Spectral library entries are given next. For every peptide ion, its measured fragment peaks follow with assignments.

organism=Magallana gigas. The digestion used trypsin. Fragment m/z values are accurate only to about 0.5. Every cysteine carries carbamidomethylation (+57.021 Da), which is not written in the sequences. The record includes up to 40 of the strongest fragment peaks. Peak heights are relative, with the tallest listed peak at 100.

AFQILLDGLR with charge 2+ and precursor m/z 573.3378
345.3 : 50% "y3"
347.3 : 24% "b3"
371.3 : 8%
409.3 : 8%
455.3 : 12% "y8-H2O(2+)"
458.2 : 6%
460.2 : 80% "y4 or b4"
464.3 : 31% "y8(2+)"
524.9 : 8%
528.2 : 7%
529.3 : 7%
537.4 : 8%
543.2 : 35%
545.3 : 18% "a5"
551.1 : 7%
552.2 : 9%
555.3 : 36% "b5-H2O"
556.2 : 30%
557.4 : 7%
558.4 : 10%
561.2 : 20%
562.1 : 7%
564.1 : 52% "parent-H2O(2+)"
564.8 : 14%
637.4 : 6%
665.6 : 8%
670.5 : 7%
686.4 : 100% "y6"
695.7 : 8%
736.4 : 7%
737.5 : 6%
745.5 : 8%
746.4 : 13%
752.9 : 13%
760.6 : 7%
799.5 : 35% "y7"
801.4 : 22% "b7"
810.3 : 7%
927.5 : 10% "y8"
971.4 : 12% "b9"
Conf.: 99%

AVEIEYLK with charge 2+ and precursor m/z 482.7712
143.1 : 8% "a2"
171.1 : 16% "b2"
260.2 : 4% "y2"
300.2 : 7% "b3"
331.5 : 3%
388.8 : 5%
397.9 : 7% "y6(2+)"
409.6 : 4%
413.4 : 3% "b4"
423.3 : 4% "y3"
447.3 : 3% "y7(2+)"
448.0 : 2%
461.0 : 3%
464.2 : 3%
465.2 : 3%
466.4 : 2%
467.9 : 2%
470.7 : 4%
471.5 : 3%
473.6 : 16% "parent-H2O(2+)"
474.4 : 4%
476.4 : 6%
535.8 : 3%
542.4 : 3% "b5"
552.3 : 10% "y4"
553.3 : 2% "y4 isotope"
566.3 : 2%
570.8 : 3%
581.2 : 50%
582.0 : 3%
584.5 : 6%
585.4 : 3%
593.5 : 2%
623.0 : 7%
665.4 : 22% "y5"
666.4 : 6% "y5 isotope"
776.4 : 2% "y6-H2O"
794.4 : 100% "y6"
795.4 : 24% "y6 isotope"
818.4 : 4% "b7"
Conf.: 99%

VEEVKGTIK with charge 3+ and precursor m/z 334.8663
129.2 : 4%
177.1 : 3%
201.1 : 11%
215.8 : 2%
229.2 : 13% "b2 or b4(2+)"
238.4 : 3%
315.5 : 4%
316.9 : 30%
317.9 : 2%
318.5 : 3%
319.7 : 4%
323.3 : 24% "y6(2+)"
323.9 : 4%
325.5 : 20%
328.1 : 3%
329.1 : 12% "parent-H2O(3+)"
343.0 : 3%
351.9 : 13%
358.3 : 4% "b3"
370.0 : 3%
373.5 : 7%
374.3 : 3%
375.1 : 2%
377.3 : 56%
378.9 : 40%
380.8 : 4%
387.9 : 26% "y7(2+)"
396.6 : 3%
399.6 : 4%
410.2 : 3%
410.8 : 5%
414.5 : 4%
416.5 : 5%
418.3 : 4% "y4"
420.1 : 14%
420.9 : 8%
424.2 : 3%
443.5 : 51%
452.5 : 100% "y8(2+)"
453.3 : 2%
Conf.: 95%